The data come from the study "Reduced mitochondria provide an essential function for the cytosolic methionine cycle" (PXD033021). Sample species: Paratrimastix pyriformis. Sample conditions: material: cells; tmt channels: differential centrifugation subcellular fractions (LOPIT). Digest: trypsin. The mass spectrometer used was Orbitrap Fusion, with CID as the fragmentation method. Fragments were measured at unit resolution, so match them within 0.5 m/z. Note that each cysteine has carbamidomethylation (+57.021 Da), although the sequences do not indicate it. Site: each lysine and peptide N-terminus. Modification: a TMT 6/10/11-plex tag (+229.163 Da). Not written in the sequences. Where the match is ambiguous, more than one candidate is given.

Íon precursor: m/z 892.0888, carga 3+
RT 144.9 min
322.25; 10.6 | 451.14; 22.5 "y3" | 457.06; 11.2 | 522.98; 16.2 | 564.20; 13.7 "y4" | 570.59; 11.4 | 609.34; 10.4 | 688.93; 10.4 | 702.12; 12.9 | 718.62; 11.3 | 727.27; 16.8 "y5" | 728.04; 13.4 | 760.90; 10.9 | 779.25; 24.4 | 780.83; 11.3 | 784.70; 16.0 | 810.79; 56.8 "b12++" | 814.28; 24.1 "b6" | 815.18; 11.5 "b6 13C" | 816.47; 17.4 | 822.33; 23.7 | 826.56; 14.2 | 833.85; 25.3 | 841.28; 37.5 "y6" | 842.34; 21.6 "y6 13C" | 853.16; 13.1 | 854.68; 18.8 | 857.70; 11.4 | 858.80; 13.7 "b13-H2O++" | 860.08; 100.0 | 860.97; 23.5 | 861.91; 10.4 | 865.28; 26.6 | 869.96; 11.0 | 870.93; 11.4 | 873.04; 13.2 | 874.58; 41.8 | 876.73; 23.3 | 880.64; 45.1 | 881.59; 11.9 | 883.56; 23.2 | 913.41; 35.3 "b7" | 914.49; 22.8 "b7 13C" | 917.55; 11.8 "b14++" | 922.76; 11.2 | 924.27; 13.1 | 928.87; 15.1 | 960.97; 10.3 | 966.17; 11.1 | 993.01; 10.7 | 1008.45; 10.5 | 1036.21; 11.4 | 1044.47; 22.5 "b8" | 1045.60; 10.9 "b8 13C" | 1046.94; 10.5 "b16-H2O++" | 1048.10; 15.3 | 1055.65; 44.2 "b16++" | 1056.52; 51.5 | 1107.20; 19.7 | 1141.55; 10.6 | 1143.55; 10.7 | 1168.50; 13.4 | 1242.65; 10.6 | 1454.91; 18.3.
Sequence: TEGALLVMCDNWDVNYLEM(ox)R
Estimated probability: 0.90
Modifications: oxidation on M19 | Chemical formula: C112[13C]4H181N28[15N]O37S3 | Calculated mass: 2673.2440 Da | Error: +0.2 ppm | Intensity explained: 30% | Bond coverage: 8 of 19 | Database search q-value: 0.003 | From protein: Ion-transporting P-type ATPase (PAPYR_761, A0ABQ8UUE7) | Species: Paratrimastix pyriformis | Observed mass: 2673.245 Da | Order not fixed by the main ion series: T1-L6, C9-W12, D13-V14, E18-R20